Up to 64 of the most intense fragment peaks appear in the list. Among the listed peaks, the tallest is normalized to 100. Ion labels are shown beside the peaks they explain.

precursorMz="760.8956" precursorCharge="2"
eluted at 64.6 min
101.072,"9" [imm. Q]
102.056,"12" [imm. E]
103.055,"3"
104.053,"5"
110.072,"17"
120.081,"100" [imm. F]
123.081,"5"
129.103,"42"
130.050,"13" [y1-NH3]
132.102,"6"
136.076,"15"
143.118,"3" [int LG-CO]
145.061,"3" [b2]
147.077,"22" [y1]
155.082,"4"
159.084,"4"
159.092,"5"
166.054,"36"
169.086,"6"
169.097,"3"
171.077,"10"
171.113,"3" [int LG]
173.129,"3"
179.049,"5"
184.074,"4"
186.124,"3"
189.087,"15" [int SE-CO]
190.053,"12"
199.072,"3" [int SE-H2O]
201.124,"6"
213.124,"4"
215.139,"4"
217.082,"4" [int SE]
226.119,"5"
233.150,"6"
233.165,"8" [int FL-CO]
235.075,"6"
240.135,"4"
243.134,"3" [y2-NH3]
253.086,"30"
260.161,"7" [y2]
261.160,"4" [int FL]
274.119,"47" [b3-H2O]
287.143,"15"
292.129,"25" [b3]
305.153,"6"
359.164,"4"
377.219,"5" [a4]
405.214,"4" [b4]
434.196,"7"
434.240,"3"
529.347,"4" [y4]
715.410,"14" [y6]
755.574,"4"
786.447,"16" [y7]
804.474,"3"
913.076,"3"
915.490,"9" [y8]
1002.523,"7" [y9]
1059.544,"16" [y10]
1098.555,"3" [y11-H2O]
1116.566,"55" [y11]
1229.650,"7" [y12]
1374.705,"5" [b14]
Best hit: GSFLGGSEAGERLLQ (confidence 0.99)
Modifications: none
Intensity explained: 59%
Cleavages seen: 11 of 14
Observed mass: 1519.777 Da

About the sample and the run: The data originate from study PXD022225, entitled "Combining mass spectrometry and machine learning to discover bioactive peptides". The biological source of the sample is Mus musculus. Experimental condition: material: brain; strain: C57BL/KS; genotype: Lepr db/+; health: lean control; time: age 15 weeks. Data were acquired on peptides that had not been treated with a protease. Fragmentation | HCD.